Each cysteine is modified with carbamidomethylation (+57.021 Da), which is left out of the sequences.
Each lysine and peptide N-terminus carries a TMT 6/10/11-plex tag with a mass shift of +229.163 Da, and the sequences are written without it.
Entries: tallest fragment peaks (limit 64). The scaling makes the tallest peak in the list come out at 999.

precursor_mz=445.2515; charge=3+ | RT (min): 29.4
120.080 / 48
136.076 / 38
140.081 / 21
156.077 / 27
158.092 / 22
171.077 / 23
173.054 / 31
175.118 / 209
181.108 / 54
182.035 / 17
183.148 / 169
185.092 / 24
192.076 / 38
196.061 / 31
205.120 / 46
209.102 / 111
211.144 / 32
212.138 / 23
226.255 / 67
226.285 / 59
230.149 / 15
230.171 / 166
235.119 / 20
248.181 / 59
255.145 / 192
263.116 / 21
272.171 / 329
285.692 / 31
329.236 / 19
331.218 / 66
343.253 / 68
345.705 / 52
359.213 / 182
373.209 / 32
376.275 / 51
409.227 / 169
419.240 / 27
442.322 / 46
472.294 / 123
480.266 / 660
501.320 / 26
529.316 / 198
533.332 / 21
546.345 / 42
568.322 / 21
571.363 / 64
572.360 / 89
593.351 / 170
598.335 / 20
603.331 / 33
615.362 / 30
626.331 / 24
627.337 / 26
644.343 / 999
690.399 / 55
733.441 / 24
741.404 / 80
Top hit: ELGDPIAHPR (99%)
Modified residues: only the fixed ones
Molecular formula: C56[13C]4H97N16[15N]O17
Intensity explained: 77%
Bond coverage: 9 of 9
Protein match: Zinc finger protein 691 (ZNF691, Q5VV52)
Position in protein: 98-107
Species: Homo sapiens
Neutral mass: 1332.733 Da
Interpreted peaks: y1-17 (158.092) | internal-GD (173.054) | y1 (175.118) | internal-AH-28 (181.108) | internal-PI-28 (183.148) | y3^2+ (205.120) | internal-AH (209.102) | internal-PI (211.144) | whole tag (230.171) | internal-HP (235.119) | y2-17 (255.145) | y2 (272.171) | a1 (331.218) | y6^2+ (345.705) | b1 (359.213) | y3 (409.227) | internal-PIAH (419.240) | b2 (472.294) | y4 (480.266) | a3 (501.320) | b3 (529.316) | y5 (593.351) | b4-18 (626.331) | b4 (644.343) | y6 (690.399)

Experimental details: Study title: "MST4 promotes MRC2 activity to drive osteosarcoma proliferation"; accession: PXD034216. Sampled organism(s): Homo sapiens. Recorded for this sample: strain: SaOS-2; material: osteosarcoma cells; tmt mix: MST4 overexpression and empty vector control, three replicates each. Protease for the digest: trypsin. Instrument: Orbitrap Fusion (fragmentation by HCD).